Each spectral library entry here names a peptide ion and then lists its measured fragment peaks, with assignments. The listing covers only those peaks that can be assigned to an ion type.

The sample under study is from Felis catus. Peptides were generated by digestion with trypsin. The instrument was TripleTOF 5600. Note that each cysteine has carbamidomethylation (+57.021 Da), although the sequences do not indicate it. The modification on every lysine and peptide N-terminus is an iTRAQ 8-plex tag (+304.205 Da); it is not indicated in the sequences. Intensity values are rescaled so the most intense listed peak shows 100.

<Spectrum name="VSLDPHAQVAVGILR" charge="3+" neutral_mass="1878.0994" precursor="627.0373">
<x>110.0706 175.1171 228.1324 271.1755 288.2000 299.1688 305.2087 306.1543 376.2869 404.2763 434.2145 458.3113 473.3057 491.3165 586.3746 604.3918 719.4244 727.4653 816.4659 855.5316 926.5905 1063.6384 1160.6865</x>
<height>85 42 9 9 11 14 24 15 14 46 9 12 9 21 9 9 77 24 12 38 100 19 11</height>
<ion>"imm H" "y(1)" "internal-AVG" "y(2)-NH3" "y(2)" "internal-AQV" "cleaved tag" "internal-PHA" "a(1)" "b(1)" "internal-PHAQ" "y(4)" "b(2)-H2O" "b(2)" "b(3)-H2O" "b(3)" "b(4)" "y(7)" "b(5)" "y(8)" "y(9)" "y(10)" "y(11)"</ion>
</Spectrum>
Confidence in the match: 0.99

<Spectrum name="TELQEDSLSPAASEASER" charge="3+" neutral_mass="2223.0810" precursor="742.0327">
<x>169.0969 173.1305 175.1197 201.1237 217.0827 240.1346 256.1295 462.2333 517.2864 535.3032 591.2830 648.3845 678.3080 731.3231 749.3368 776.4497 820.3756 905.4971 917.4393 1004.4745 1020.5114 1089.5436 1107.5583 1220.6355 1289.6525</x>
<height>17 8 25 9 10 10 10 11 8 58 13 49 18 7 32 30 24 10 100 26 21 25 14 9 10</height>
<ion>"internal-PA" "internal-SL-CO" "y(1)" "internal-SL" "internal-SE" "internal-PAA" "internal-SPA" "y(4)" "b(2)-H2O" "b(2)" "y(5)" "b(3)" "y(6)" "y(7)-H2O" "y(7)" "b(4)" "y(8)" "b(5)" "y(9)" "y(10)" "b(6)" "b(7)-H2O" "b(7)" "b(8)" "b(9)-H2O"</ion>
</Spectrum>
Confidence in the match: 0.99